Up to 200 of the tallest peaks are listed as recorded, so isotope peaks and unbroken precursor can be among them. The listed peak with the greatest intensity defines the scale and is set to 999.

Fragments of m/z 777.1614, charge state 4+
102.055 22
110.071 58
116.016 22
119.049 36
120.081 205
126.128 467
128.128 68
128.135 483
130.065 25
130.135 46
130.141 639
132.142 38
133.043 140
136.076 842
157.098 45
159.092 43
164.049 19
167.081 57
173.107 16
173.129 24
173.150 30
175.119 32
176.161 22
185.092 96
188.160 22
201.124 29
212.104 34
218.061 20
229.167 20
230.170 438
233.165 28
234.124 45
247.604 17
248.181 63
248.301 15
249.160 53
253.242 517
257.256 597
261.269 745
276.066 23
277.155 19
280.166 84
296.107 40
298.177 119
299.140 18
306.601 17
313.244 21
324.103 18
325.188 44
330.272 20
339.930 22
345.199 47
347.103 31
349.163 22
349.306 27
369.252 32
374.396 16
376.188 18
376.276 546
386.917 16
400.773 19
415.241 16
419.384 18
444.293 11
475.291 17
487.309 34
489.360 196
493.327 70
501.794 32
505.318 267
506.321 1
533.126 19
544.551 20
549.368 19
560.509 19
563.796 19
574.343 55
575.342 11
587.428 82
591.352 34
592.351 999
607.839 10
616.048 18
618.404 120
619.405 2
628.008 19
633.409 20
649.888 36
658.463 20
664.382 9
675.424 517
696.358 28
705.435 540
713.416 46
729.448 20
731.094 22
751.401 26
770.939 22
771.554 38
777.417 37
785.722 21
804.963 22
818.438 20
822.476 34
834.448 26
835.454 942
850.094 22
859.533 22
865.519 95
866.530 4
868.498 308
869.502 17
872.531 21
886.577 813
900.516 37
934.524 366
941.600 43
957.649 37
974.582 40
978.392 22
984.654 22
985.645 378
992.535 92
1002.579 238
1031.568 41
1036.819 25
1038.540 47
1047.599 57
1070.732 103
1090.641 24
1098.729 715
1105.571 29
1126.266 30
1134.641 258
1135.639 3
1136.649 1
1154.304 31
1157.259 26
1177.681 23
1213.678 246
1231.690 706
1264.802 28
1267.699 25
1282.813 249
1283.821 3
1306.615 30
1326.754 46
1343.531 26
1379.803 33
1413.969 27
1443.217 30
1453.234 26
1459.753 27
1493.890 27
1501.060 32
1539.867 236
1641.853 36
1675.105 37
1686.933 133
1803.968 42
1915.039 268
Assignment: [TMT6plex]-DYK[TMT6plex]HPNIVNFLDC[Carbamidomethyl]YYLSEK[TMT6plex] - very strong, 99%
Chemical formula: C135[13C]12H220N29[15N]3O39S | Mass error: -2.7 ppm | Bonds covered: 16 of 18 | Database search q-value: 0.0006 | Source protein: non-specific serine/threonine protein kinase (MGAL_10B094102, A0A8B6HFZ0) | Location: 262-280 | Neutral mass: 3104.616 Da
Matched peaks:
y1	376.276
y2	505.318
y3	592.351
y4	705.435
y5	868.498
y6	1031.568
y8	1306.615
b1	345.199
b3	865.519
b4	1002.579
b4²⁺	501.794
b6	1213.678
b7	1326.754
b8²⁺	713.416
b9	1539.867
b10	1686.933
b11²⁺	900.516
b12	1915.039
y2-H2O	487.309
y3-H2O	574.343
b10-NH3²⁺	835.454
a4	974.582
int. LS-CO	173.129
int. LS	201.124
int. PN	212.104
int. YL-CO	249.160
int. DC[Carbamidomethyl]	276.066
int. YL	277.155
int. C[Carbamidomethyl]Y-CO	296.107
int. C[Carbamidomethyl]Y	324.103
int. PNI	325.188
int. HPN	349.163
int. FLD	376.188
imm. E	102.055
imm. H	110.071
imm. F	120.081
imm. C(cam)	133.043
imm. Y	136.076
cleaved tag	230.170
reporter	126.128
reporter	128.128
reporter	128.135
reporter	130.135
reporter	130.141
y2 iso1	506.321
y3-H2O iso1	575.342
b3 iso1	866.530
y5 iso1	869.502

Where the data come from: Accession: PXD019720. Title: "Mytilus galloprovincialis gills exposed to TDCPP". In terms of species, the sample is from Mytilus galloprovincialis. Sample conditions: run type: fraction series; material: gills; mixed conditions: control, solvent control (acetone) and TDCPP 10 µg/L at 7 and 28 days; extract: high pH reversed-phase peptide fraction; fraction: fraction 7. The peptides come from proteins digested with trypsin. The instrument was LTQ Orbitrap Elite.